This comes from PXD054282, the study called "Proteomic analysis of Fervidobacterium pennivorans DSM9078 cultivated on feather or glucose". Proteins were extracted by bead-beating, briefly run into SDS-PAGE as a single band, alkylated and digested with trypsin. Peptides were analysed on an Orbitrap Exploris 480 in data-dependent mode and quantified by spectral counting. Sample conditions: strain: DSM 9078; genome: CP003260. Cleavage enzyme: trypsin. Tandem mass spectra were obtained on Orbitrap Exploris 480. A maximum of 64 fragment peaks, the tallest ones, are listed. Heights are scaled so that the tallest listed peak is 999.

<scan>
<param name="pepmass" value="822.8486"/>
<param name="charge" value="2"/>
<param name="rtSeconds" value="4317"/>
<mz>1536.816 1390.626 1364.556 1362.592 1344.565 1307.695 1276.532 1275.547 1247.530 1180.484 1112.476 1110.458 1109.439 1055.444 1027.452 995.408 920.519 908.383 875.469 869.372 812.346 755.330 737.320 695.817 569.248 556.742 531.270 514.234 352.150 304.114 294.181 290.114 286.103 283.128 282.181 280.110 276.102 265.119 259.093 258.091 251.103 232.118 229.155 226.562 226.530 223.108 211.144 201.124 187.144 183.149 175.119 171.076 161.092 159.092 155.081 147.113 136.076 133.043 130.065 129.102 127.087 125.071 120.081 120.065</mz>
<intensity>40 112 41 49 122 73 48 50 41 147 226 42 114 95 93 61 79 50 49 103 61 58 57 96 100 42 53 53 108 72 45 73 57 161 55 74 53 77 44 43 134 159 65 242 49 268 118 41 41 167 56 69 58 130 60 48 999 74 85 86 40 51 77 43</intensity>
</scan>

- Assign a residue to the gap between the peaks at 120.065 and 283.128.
  A residue mass of 163.063, that of tyrosine (Y), matches the observed gap of 163.063.

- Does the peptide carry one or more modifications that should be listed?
  No, nothing to report.

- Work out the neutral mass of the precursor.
  First m/z − 1.00728, then × 2: 1643.683 Da.

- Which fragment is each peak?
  {"imm(Y)": 136.076, "internal-YS-CO": 223.108, "b10": 1112.476, "y2": 283.128, "internal-YS": 251.103, "imm(W)": 159.092, "b12-H2O": 1344.565, "y3-H2O": 352.150, "b8": 869.372, "b5": 569.248, "b9": 1055.444, "a9": 1027.452, "y2-H2O": 265.119, "b7": 812.346, "b6": 755.330, "b6-H2O": 737.320, "b11": 1275.547, "b12": 1362.592, "y1": 120.065, "b10++": 556.742}

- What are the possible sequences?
  VMNHSWGGWGYSYT
P(correct): 99%

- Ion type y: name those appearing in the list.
  y1 and y2.

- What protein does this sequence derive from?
  Fervidolysin (fls, Q93LQ6), residues 291 to 304 (other genes whose proteins hold it: 4).